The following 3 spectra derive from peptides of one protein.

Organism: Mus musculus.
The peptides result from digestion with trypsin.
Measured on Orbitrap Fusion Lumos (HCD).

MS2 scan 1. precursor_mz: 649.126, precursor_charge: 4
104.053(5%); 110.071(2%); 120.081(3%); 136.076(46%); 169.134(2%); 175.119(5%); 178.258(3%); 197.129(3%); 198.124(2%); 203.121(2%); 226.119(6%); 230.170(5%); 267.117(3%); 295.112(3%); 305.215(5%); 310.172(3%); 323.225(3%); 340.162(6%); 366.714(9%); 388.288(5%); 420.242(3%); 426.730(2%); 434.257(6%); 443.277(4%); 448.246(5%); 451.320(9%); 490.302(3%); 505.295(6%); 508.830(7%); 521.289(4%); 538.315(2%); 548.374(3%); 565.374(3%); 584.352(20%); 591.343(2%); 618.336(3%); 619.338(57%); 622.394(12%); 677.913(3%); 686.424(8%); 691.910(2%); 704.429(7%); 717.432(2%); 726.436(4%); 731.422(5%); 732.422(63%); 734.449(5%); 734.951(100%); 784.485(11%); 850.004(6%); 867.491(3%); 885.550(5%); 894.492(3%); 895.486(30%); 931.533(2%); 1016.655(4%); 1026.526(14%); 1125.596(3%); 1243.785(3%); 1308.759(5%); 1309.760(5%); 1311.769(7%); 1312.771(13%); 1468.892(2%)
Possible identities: {"(tmtpro)-EANIYMVPQNIK(tmtpro)PALQR": "99%"}
Matched peaks: 104.053 imm(M), 136.076 imm(Y), 169.134 internal VP-CO, 175.119 y1, 197.129 internal VP, 198.124 internal PQ-CO, 226.119 internal PQ, 267.117 internal YM-CO, 295.112 internal YM, 305.215 cleaved tag, 340.162 internal PQN, 434.257 b1, 490.302 y10^3, 505.295 b2, 508.830 y6^2, 565.374 y7^2, 584.352 y5, 591.343 a3, 619.338 b3, 622.394 y8^2, 677.913 y9-NH3^2, 686.424 y9^2, 704.429 a4, 726.436 y10-NH3^2, 732.422 b4, 734.951 y10^2, 784.485 y11^2, 850.004 y12^2, 867.491 a5, 885.550 internal PQNIK(tmtpro), 895.486 b5, 931.533 y13^2, 1016.655 y6, 1026.526 b6, 1125.596 b7, 1243.785 y8, 1468.892 y10

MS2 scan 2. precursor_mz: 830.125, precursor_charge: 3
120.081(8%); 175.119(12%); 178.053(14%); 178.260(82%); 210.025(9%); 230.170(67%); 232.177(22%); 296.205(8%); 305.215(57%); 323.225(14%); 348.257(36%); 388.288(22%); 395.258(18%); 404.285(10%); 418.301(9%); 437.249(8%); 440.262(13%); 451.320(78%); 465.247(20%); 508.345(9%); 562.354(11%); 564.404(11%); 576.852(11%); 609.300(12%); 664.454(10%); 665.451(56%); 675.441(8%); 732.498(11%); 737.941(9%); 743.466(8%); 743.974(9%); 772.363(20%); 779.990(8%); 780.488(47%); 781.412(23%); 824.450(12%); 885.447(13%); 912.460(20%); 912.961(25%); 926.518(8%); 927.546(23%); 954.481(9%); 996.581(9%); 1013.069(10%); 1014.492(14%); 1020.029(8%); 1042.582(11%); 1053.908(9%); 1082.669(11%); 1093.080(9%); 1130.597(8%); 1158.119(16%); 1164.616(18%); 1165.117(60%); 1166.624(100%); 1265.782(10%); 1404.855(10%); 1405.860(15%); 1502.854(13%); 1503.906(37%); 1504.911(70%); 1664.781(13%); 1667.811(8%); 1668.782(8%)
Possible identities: {"(tmtpro)-C(cam)GSYLEK(tmtpro)DFDTLK(tmtpro)": "99%"}
Matched peaks: 120.081 imm(F), 305.215 cleaved tag, 437.249 a1, 451.320 y1, 465.247 b1, 564.404 y2, 609.300 b3, 665.451 y3, 675.441 internal LEK(tmtpro), 737.941 y7^2, 772.363 b4, 781.412 b8^2, 824.450 precursor-NH3^3, 885.447 b5, 912.460 b10^2, 912.961 b10^2 iso1, 927.546 y5, 954.481 b11-NH3^2, 1014.492 b6, 1042.582 y6

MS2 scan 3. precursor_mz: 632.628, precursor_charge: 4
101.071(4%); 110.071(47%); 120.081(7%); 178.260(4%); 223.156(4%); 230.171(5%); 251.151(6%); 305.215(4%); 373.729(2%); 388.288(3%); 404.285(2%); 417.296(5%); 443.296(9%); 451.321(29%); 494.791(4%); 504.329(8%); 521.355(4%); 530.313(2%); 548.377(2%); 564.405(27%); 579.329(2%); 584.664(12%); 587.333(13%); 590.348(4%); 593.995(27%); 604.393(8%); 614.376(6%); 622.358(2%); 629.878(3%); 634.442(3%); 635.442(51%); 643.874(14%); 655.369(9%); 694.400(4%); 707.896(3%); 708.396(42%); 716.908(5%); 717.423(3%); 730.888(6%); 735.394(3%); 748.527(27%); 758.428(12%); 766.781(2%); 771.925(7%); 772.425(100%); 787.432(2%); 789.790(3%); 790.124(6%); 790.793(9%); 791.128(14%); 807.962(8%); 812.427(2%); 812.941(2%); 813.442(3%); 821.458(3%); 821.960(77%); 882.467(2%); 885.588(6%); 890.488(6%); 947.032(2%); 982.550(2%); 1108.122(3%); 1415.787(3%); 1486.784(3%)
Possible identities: {"(tmtpro)-VADRLEANLEQVHLALK(tmtpro)": "99%"}
Matched peaks: 101.071 imm(Q), 110.071 imm(H), 223.156 internal HL-CO, 251.151 internal HL, 305.215 cleaved tag, 373.729 b4^2, 404.285 b1, 443.296 y5^2, 451.321 y1, 494.791 b6^2, 530.313 b7^2, 564.405 y2, 587.333 b8^2, 590.348 b3, 593.995 b13^3, 635.442 y3, 643.874 b9^2, 655.369 b15^3, 708.396 b10^2, 748.527 y4, 772.425 b11^2, 813.442 b12-NH3^2, 821.960 b12^2, 885.588 y5, 890.488 b13^2, 947.032 b14^2, 982.550 b15^2, 1415.787 b10

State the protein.
Dysferlin (Dysf, Q9ESD7).